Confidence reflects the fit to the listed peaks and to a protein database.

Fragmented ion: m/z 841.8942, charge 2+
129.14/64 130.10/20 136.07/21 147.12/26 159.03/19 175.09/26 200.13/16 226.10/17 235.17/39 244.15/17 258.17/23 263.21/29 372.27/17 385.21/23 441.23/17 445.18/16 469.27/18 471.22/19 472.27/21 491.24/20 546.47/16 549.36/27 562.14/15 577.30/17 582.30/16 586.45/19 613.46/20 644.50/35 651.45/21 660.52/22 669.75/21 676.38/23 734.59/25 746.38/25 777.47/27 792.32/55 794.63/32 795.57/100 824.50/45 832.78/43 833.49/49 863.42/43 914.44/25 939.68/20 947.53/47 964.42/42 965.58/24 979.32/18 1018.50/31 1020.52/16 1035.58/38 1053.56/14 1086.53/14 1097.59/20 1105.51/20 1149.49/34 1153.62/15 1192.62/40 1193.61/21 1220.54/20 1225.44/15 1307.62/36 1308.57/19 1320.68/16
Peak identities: y1 +R 175.09, y4 +QGM 491.24, y7 +GDE 792.32, y8 +A 863.42, y9 +T 964.42, y10 +A 1035.58, y11 +N 1149.49, y12 +A 1220.54, y13 +S 1307.62, b2 +VY 263.21, b12 1192.62, b13 +Q 1320.68, y10-NH3 1018.50, a2 235.17, precursor-H2O(2+) 832.78, immonium Y 136.07, y9+i 965.58, b12+i 1193.61, y13+i 1308.57
Candidate peptides:
1. VYISANATAGDEQGMR | secure, 99%
Chemical formula: C69H111N21O26S; Calculated monoisotopic mass: 1681.7730 Da; Error: +0.5 ppm; Share of listed intensity explained: 35%; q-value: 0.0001; Taxon: Mus musculus; Order not shown by the fragments: V1-Y2, G10-E12, G14-M15

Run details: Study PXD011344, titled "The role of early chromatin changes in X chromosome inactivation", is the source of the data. Derived from Mus musculus. Experimental condition: strain: TX1072 female embryonic stem cell line or derived clone; material: embryonic stem cell nuclear extract; extract: anti-FLAG immunoprecipitation, on-bead digest. Protein cleavage by trypsin. Spectra were acquired by HCD fragmentation; the instrument was Orbitrap Fusion. Expect fragment mass errors of up to 0.5 m/z.